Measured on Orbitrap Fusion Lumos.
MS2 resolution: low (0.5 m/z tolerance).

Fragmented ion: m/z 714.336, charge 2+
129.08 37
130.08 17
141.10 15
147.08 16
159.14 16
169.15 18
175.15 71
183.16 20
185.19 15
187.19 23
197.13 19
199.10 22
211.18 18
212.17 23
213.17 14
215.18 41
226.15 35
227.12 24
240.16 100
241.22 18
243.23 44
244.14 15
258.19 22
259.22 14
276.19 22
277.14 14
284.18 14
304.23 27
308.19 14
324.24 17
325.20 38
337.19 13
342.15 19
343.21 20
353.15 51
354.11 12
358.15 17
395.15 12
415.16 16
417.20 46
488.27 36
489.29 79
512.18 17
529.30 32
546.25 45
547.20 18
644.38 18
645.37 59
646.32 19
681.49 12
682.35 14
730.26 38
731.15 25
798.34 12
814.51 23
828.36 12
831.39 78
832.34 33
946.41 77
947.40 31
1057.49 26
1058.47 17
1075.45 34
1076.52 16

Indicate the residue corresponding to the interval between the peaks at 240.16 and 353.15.
Gap 112.99: leucine or isoleucine (L/I), residue mass 113.08.

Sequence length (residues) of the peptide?
Residues: 12.

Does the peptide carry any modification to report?
Yes. To be listed: ammonia loss on the N-terminus.

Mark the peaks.
175.15: y1 +R, 304.23: y2 +E, 417.20: y3 +I, 546.25: y4 +E, 645.37: y5 +V, 831.39: y7 +GE, 946.41: y8 +D, 1075.45: y9 +E, 240.16: b2 +[Ammonia-loss]-QQ, 353.15: b3 +L, 1057.49: y9-H2O, 212.17: a2, 325.20: a3, 354.11: b3 M+1, 547.20: y4 M+1, 646.32: y5 M+1, 832.34: y7 M+1, 947.40: y8 M+1, 1076.52: y9 M+1

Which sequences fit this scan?
[Ammonia-loss]-QQLEDGEVEIER
Probability: 0.99